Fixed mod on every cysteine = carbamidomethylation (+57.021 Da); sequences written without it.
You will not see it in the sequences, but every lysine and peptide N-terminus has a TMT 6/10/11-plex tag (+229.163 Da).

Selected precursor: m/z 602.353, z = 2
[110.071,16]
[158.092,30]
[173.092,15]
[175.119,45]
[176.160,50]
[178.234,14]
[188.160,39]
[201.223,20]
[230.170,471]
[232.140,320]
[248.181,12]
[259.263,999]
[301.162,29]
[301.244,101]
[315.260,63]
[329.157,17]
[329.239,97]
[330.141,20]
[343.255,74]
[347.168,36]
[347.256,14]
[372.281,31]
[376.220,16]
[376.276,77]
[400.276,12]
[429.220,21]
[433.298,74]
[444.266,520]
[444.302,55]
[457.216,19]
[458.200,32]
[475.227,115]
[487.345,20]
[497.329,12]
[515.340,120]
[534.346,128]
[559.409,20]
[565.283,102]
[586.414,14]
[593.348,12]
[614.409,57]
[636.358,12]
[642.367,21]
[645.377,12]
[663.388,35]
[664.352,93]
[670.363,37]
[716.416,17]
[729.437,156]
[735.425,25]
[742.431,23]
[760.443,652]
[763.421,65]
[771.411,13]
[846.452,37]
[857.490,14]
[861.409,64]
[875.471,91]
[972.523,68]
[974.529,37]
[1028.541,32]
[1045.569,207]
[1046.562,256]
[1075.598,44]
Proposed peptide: VDPETGK - 99%
Backbone bonds with an ion: 6 of 6
Taxon: Bacillus subtilis
Order not shown by the fragments: none
Annotated peaks:
[110.071,16] unassigned
[158.092,30] unassigned
[173.092,15] unassigned
[175.119,45] unassigned
[176.160,50] unassigned
[178.234,14] unassigned
[188.160,39] unassigned
[201.223,20] unassigned
[230.170,471] cleaved tag
[232.140,320] unassigned
[248.181,12] unassigned
[259.263,999] unassigned
[301.162,29] unassigned
[301.244,101] a(1)
[315.260,63] unassigned
[329.157,17] unassigned
[329.239,97] b(1)
[330.141,20] unassigned
[343.255,74] unassigned
[347.168,36] unassigned
[347.256,14] unassigned
[372.281,31] unassigned
[376.220,16] unassigned
[376.276,77] y(1)
[400.276,12] unassigned
[429.220,21] unassigned
[433.298,74] y(2)
[444.266,520] b(2)
[444.302,55] unassigned
[457.216,19] unassigned
[458.200,32] unassigned
[475.227,115] unassigned
[487.345,20] unassigned
[497.329,12] unassigned
[515.340,120] unassigned
[534.346,128] y(3)
[559.409,20] unassigned
[565.283,102] unassigned
[586.414,14] unassigned
[593.348,12] p-H2O²⁺
[614.409,57] unassigned
[636.358,12] unassigned
[642.367,21] a(4)
[645.377,12] y(4)-H2O
[663.388,35] y(4)
[664.352,93] unassigned
[670.363,37] b(4)
[716.416,17] unassigned
[729.437,156] unassigned
[735.425,25] unassigned
[742.431,23] y(5)-H2O
[760.443,652] y(5)
[763.421,65] unassigned
[771.411,13] b(5)
[846.452,37] unassigned
[857.490,14] unassigned
[861.409,64] unassigned
[875.471,91] y(6)
[972.523,68] unassigned
[974.529,37] unassigned
[1028.541,32] unassigned
[1045.569,207] unassigned
[1046.562,256] unassigned
[1075.598,44] unassigned
Looks chimeric with: ITAVDQDGR, 2+, precursor 602.33. Ions: y(1) 175.119, y(2) 232.140, y(3) 347.168, b(2) 444.302, y(4) 475.227, b(3) 515.340, b(4) 614.409, b(5) 729.437, b(6) 857.490, y(8) 861.409, b(7) 972.523

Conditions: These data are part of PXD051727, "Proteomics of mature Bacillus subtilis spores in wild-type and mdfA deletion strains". The origin of the sample is Bacillus subtilis PY79. Sample details: strain: PY79; material: mature spores; extract: high pH reversed-phase peptide fraction; fraction: 2. Peptides were produced with trypsin as the protease. Measured on Orbitrap Fusion.